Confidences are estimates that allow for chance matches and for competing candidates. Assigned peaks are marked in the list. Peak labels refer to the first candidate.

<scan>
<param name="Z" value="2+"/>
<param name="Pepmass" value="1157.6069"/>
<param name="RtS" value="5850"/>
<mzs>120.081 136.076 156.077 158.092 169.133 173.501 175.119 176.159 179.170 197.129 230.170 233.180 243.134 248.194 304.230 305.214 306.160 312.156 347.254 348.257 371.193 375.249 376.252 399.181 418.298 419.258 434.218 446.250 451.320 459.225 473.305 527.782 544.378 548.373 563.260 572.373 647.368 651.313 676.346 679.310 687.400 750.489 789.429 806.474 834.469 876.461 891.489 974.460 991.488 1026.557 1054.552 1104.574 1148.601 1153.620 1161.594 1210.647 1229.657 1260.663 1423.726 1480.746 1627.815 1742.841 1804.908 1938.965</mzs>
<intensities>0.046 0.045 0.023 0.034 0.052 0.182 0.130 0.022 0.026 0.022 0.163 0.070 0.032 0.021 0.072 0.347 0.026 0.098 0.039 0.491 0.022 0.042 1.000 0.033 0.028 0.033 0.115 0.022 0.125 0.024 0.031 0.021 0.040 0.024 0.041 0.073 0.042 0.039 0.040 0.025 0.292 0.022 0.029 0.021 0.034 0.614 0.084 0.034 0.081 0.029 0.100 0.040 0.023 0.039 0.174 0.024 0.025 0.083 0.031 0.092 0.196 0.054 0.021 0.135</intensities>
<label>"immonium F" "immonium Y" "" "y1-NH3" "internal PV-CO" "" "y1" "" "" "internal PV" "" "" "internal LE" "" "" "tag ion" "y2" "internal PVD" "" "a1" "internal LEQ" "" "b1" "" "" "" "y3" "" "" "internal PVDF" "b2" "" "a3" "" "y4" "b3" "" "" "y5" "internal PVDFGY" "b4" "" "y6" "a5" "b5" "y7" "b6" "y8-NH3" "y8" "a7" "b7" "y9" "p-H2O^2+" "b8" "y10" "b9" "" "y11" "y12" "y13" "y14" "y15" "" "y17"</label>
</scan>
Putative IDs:
1. [TMTpro]-APVDFGYVGIDSILEQMR [99%]
Formula: C98[13C]7H165N23[15N]2O31S
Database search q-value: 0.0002
Measured neutral mass: 2313.199 Da
Residues the ladder does not order: none

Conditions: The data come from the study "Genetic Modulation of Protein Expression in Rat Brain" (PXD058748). The sample is from Rattus norvegicus. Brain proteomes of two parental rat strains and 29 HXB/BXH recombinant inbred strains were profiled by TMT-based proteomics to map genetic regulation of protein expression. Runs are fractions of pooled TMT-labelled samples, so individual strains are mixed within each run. Sample details: material: whole brain. Proteolytic enzyme: trypsin. Run on Orbitrap Fusion, fragmented with HCD.